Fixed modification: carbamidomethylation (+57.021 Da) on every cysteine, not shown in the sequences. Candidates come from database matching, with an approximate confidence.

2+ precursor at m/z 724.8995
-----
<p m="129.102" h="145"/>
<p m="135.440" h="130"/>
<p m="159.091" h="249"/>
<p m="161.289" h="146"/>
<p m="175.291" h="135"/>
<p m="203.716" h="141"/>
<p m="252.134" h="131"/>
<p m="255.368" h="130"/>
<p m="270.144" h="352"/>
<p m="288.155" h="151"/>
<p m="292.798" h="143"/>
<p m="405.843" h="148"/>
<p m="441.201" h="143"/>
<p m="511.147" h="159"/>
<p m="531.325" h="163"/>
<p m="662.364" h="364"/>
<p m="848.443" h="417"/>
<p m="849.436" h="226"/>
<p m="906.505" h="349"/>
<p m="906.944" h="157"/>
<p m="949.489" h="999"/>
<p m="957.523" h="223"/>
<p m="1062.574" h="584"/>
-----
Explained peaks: 531.33 [y5]; 662.36 [y6 +M]; 848.44 [y7 +W]; 949.49 [y8 +T]; 1062.57 [y9 +I]; 288.16 [b3 +VST]; 270.14 [b3-H2O]; 159.09 [W immonium]
Likeliest peptide: VSTVITWMATIAR [0.99]
Precursor mass error: -0.9 ppm
Share of listed intensity explained: 57%
Bonds covered: 6 of 12
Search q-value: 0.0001
Neutral mass: 1447.784 Da
Residues whose order the peaks leave open: V1-T3, A9-R13

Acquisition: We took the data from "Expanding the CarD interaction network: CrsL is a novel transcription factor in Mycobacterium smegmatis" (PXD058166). In terms of species, the sample is from Mycolicibacterium smegmatis. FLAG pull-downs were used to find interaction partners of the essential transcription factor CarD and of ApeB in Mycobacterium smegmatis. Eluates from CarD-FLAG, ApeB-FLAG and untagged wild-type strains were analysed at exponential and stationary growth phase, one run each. Sample conditions: material: cells; genotype: ApeB-FLAG; treatment: anhydrotetracycline induction; dose: 10 ng/mL anhydrotetracycline; time: stationary phase (24 h); medium: Middlebrook 7H9 with 0.2% glycerol and 0.05% Tween 80; extract: anti-FLAG immunoprecipitation eluate. Digestion enzyme: trypsin. The peptide ions were fragmented by HCD; the mass spectrometer was Orbitrap Fusion Lumos.